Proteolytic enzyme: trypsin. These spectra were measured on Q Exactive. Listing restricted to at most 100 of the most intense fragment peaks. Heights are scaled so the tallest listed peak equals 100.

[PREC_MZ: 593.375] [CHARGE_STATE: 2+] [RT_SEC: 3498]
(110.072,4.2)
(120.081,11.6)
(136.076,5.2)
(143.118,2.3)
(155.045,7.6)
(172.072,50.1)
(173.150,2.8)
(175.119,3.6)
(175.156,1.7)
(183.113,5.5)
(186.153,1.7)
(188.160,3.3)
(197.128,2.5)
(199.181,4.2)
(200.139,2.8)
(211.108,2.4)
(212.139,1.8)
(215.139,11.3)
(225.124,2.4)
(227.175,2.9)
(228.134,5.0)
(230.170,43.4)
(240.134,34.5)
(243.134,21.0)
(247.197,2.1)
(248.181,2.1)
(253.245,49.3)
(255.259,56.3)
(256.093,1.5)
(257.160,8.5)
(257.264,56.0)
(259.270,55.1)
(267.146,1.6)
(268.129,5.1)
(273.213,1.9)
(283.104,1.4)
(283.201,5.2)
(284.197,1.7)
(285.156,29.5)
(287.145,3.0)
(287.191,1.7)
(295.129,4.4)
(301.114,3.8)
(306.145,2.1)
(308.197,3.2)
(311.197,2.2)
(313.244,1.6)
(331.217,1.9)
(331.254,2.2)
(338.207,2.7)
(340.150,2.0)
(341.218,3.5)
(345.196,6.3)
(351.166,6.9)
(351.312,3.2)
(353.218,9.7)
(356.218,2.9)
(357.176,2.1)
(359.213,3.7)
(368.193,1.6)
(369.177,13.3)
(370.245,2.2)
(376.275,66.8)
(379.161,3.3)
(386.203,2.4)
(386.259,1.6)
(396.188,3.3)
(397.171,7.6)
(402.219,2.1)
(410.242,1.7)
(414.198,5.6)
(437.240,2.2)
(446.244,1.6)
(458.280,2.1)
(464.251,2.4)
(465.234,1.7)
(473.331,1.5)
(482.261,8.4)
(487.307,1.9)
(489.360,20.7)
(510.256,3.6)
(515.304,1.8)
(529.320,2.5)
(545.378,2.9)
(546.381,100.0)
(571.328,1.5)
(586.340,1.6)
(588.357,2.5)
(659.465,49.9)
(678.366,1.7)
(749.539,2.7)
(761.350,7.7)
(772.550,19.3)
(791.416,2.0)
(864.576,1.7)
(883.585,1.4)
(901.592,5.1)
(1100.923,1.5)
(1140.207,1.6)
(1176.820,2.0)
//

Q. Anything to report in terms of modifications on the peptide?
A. Yes, the peptide bears a TMT 6/10/11-plex tag on K9.

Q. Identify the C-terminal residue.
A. Lysine (K).

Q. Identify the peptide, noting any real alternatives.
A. GNLELLGLK[+229.1629] (confident, 99%)

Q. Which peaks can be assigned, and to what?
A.
- b_2-NH3, 155.045
- b_2, 172.072
- int LL-CO, 199.181
- int NL-CO, 200.139
- int LE-CO, 215.139
- int LE-H2O, 225.124
- int LL, 227.175
- int NL, 228.134
- intact tag, 230.170
- int LE, 243.134
- a_3, 257.160
- b_3-H2O, 267.146
- b_3-NH3, 268.129
- int LLG, 284.197
- b_3, 285.156
- int LEL-H2O, 338.207
- int LEL, 356.218
- int NLE, 357.176
- y_1, 376.275
- a_4, 386.203
- b_4-H2O, 396.188
- b_4-NH3, 397.171
- b_4, 414.198
- y_2, 489.360
- b_5-NH3, 510.256
- y_3, 546.381
- y_4, 659.465
- y_5, 772.550
- y_6-H2O, 883.585
- y_6, 901.592